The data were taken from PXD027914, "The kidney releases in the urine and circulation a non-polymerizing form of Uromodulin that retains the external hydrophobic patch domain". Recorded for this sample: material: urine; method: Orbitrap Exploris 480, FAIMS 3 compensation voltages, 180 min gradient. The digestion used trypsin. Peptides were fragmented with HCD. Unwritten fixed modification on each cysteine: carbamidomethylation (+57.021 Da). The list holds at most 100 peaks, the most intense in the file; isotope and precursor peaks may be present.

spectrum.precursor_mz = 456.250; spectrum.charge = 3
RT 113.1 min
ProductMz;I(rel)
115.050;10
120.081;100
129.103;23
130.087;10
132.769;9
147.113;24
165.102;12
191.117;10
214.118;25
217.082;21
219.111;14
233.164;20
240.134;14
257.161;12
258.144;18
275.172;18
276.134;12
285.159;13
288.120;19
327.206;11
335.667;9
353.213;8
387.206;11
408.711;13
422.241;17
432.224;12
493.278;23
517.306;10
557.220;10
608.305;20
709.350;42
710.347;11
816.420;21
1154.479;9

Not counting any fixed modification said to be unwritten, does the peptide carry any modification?
No, nothing to report.

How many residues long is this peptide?
13 residues in total.

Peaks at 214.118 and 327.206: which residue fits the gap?
That is a gap of 113.088, so it matches leucine or isoleucine (L/I) (residue mass 113.084).

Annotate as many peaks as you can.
{"115.05": "b2", "120.08": "F immonium", "129.10": "y1-H2O", "130.09": "y1-NH3", "147.11": "y1", "214.12": "b3", "217.08": "int. TD", "257.16": "y2-H2O", "258.14": "y2-NH3", "275.17": "y2", "276.13": "int. FQ", "288.12": "int. TDA", "327.21": "b4", "422.24": "y3", "493.28": "y4", "608.31": "y5", "709.35": "y6", "710.35": "y6 isotope"}

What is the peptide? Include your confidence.
GGVLFAITDAFQK - 0.99

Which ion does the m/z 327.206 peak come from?
For m/z 327.206, the assignment is b4: the first 4 residues (GGVL), charge 1+.

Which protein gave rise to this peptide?
Collagen alpha-1(XV) chain (COL15A1, P39059), residues 104 to 116.

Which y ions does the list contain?
y1, y2, y3, y4, y5 and y6.